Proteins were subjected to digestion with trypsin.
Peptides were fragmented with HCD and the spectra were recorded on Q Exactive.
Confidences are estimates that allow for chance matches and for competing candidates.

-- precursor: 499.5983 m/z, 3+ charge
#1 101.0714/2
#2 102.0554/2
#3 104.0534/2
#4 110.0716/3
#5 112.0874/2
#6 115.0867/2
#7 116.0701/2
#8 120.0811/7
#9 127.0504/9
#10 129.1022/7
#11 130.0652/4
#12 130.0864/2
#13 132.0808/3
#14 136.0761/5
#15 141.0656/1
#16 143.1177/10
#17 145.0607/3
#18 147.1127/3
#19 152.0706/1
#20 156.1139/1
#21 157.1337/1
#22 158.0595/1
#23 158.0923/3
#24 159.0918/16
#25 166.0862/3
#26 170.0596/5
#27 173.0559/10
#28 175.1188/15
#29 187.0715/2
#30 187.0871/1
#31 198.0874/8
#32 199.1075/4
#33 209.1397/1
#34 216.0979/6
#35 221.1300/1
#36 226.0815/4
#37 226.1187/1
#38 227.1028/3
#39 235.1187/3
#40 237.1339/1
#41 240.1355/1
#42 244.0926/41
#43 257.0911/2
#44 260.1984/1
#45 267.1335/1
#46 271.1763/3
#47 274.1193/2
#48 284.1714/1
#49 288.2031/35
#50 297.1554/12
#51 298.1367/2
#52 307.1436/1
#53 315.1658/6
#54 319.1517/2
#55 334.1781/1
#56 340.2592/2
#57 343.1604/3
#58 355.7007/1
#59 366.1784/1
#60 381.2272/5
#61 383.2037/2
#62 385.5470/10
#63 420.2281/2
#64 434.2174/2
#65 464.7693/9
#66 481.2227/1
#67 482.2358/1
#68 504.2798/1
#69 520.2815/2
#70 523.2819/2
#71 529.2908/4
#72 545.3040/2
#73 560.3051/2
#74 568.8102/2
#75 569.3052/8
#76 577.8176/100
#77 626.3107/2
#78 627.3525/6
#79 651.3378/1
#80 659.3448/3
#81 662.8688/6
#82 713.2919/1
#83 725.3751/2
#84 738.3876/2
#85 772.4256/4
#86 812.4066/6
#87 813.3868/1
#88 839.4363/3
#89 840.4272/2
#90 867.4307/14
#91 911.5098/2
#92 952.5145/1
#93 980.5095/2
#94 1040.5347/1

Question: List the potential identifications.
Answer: GDAVPERLNGAEIR
Estimated confidence: 99%

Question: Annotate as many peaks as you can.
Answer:
175.1188	y(1)
288.2031	y(2)
545.3040	y(5)
659.3448	y(6)
772.4256	y(7)
464.7693	y(8)^2
529.2908	y(9)^2
577.8176	y(10)^2
627.3525	y(11)^2
662.8688	y(12)^2
173.0559	b(2)
244.0926	b(3)
343.1604	b(4)
158.0923	y(1)-NH3
271.1763	y(2)-NH3
911.5098	y(8)-NH3
520.2815	y(9)-H2O^2
568.8102	y(10)-H2O^2
569.3052	y(10)-NH3^2
226.0815	b(3)-H2O
145.0607	a(2)
216.0979	a(3)
315.1658	a(4)
187.0715	DA internal
199.1075	PE-CO internal
227.1028	PE internal
383.2037	PER internal
102.0554	E immonium
112.0874	R-NH3 immonium
Probable co-eluting peptide: WSVNMPHK, 2+, precursor 499.75. Ions: y(1) 147.1127, b(2) 274.1193, y(2) 284.1714, y(3) 381.2272, y(5) 626.3107, y(6) 725.3751, y(7) 812.4066